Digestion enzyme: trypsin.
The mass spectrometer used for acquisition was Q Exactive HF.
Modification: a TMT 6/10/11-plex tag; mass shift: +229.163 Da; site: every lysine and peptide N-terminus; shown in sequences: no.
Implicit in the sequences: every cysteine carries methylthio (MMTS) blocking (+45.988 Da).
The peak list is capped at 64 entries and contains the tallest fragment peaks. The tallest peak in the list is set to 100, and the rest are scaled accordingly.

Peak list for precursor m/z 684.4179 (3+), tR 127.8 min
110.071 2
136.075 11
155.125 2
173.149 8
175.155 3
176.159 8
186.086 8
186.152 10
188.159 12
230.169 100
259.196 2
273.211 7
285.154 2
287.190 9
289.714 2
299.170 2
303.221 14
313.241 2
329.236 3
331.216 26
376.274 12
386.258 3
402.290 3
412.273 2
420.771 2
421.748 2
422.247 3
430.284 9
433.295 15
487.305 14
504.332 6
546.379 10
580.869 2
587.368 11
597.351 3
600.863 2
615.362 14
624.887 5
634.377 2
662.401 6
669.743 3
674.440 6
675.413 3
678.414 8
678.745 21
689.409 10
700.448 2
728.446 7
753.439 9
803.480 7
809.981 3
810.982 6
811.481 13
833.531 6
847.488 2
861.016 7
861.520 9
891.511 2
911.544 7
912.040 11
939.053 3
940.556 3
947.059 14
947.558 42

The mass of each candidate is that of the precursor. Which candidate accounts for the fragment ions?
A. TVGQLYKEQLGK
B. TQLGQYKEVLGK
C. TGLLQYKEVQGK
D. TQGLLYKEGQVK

A. Matched b and y ions stand at 19 for A, 7 for B, 5 for C and 3 for D.

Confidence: confident, 99%
Peak identities: 136.075 (immonium Y), 186.086 (int GQ), 230.169 (tag ion), 285.154 (int VGQ), 299.170 (int GQL), 303.221 (a1), 331.216 (b1), 376.274 (y1), 402.290 (a2), 412.273 (b2-H2O), 430.284 (b2), 433.295 (y2), 487.305 (b3), 546.379 (y3), 580.869 (y6^2+), 587.368 (a4), 597.351 (b4-H2O), 615.362 (b4), 624.887 (b7^2+), 662.401 (y7^2+), 674.440 (y4), 678.414 (parent-H2O^3+), 678.745 (parent-NH3^3+), 689.409 (b8^2+), 700.448 (a5), 728.446 (b5), 753.439 (b9^2+), 803.480 (y5), 809.981 (b10^2+), 811.481 (y10^2+), 861.016 (y11^2+), 861.520 (y11^2+ iso1), 891.511 (b6)